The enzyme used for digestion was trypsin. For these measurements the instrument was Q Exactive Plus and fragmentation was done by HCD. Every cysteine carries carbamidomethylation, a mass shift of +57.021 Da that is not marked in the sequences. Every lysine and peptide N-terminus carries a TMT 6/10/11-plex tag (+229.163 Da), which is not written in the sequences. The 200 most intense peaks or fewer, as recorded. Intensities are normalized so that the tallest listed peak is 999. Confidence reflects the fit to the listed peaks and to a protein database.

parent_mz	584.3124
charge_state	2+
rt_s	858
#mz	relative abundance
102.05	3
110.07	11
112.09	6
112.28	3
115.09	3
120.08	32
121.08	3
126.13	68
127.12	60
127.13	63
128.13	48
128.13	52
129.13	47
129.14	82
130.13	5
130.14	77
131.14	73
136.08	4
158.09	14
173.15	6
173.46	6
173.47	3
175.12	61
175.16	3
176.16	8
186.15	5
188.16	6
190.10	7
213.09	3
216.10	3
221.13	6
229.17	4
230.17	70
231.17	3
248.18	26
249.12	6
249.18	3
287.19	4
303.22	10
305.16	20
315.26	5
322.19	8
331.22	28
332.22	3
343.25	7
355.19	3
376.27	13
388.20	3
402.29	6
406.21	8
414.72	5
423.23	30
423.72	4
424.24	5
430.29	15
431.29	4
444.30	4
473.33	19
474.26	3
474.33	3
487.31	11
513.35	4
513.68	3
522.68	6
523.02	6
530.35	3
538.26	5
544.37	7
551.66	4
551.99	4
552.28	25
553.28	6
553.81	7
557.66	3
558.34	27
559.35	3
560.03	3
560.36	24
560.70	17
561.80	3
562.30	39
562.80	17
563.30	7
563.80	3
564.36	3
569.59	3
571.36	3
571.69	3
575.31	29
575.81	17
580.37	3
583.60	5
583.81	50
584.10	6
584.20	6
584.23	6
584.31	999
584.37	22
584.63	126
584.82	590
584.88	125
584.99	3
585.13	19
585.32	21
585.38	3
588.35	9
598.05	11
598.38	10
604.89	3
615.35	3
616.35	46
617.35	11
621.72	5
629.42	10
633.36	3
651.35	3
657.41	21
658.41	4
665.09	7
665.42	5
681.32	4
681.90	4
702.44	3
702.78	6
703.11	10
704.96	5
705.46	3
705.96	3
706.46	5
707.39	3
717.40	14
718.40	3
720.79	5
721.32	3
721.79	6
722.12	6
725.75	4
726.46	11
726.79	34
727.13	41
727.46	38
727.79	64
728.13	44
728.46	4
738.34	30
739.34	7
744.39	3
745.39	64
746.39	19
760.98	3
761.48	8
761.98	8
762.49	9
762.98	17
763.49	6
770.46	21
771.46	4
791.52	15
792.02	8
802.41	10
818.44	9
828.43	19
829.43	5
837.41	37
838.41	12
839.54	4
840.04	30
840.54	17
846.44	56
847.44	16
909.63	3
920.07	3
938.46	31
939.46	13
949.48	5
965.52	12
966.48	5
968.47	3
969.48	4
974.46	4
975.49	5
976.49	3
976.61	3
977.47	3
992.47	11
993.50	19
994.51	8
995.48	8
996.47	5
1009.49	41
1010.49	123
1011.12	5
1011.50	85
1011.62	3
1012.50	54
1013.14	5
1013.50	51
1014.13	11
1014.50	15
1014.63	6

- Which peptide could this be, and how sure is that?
  TVGEETFR
Confidence in the match: very strong, 99%

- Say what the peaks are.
  - 102.05: imm. E
- 112.09: imm. R-NH3
- 120.08: imm. F
- 121.08: imm. F iso1
- 126.13: reporter ion
- 127.12: reporter ion
- 127.13: reporter ion
- 128.13: reporter ion
- 128.13: reporter ion
- 129.13: reporter ion
- 129.14: reporter ion
- 130.13: reporter ion
- 130.14: reporter ion
- 131.14: reporter ion
- 158.09: y1-NH3
- 175.12: y1
- 230.17: intact tag
- 231.17: intact tag iso1
- 303.22: a1
- 305.16: y2-NH3
- 322.19: y2
- 331.22: b1
- 332.22: b1 iso1
- 402.29: a2
- 406.21: y3-NH3
- 423.23: y3
- 424.24: y3 iso1
- 430.29: b2
- 431.29: b2 iso1
- 487.31: b3
- 552.28: y4
- 553.28: y4 iso1
- 575.31: precursor-H2O^2
- 575.81: precursor-H2O^2 iso1
- 584.31: precursor^2
- 584.82: precursor^2 iso1
- 588.35: a4
- 616.35: b4
- 617.35: b4 iso1
- 681.32: y5
- 717.40: a5
- 718.40: a5 iso1
- 721.32: y6-NH3
- 738.34: y6
- 739.34: y6 iso1
- 745.39: b5
- 746.39: b5 iso1
- 818.44: a6
- 828.43: b6-H2O
- 829.43: b6-H2O iso1
- 837.41: y7
- 838.41: y7 iso1
- 846.44: b6
- 847.44: b6 iso1
- 965.52: a7
- 993.50: b7
- 994.51: b7 iso1

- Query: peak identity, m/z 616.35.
  mz=616.35; ion=b4; description=the first 4 residues (TVGE), charge 1+